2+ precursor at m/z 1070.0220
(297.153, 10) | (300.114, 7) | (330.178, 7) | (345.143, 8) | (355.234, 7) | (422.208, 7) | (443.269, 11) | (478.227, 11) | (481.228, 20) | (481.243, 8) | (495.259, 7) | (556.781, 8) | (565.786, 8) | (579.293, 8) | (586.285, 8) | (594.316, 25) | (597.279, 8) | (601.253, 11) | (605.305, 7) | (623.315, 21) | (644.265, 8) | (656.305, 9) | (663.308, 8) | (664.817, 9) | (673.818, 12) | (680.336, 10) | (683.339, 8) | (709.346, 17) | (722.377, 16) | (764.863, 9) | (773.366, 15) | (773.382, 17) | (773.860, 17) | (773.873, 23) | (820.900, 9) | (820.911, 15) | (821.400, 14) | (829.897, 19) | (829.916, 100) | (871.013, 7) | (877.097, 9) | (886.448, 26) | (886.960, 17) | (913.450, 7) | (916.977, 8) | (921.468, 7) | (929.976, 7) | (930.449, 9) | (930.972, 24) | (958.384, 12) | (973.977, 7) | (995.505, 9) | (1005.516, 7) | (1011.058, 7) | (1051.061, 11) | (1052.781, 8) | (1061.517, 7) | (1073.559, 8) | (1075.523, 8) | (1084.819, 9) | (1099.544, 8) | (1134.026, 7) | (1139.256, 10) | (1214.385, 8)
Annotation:
297.153,b(3)
478.227,b(5)-NH3
481.228,y(4)
495.259,b(5)
594.316,y(5)
605.305,b(6)-H2O
623.315,b(6)
663.308,b(7)-NH3
680.336,b(7)
722.377,y(6)
1061.517,prec-NH3(2+)
1073.559,b(11)
Call: QPAPTQGPPAQGSEAQLISFD
Match confidence: 90%
Monoisotopic mass: 2138.0280 Da
Explained intensity: 19%
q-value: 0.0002
Protein: Hepatocyte growth factor-regulated tyrosine kinase substrate (Hgs, Q99LI8)
Stretches of unproven order: Q1-A3, P4-T5, P8-Q11, G12-A15, I18-D21

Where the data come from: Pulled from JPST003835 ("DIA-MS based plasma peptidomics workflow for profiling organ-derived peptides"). The analysed material came from Mus musculus. No enzymatic digestion preceded the measurement of these peptides. Data were collected on timsTOF HT.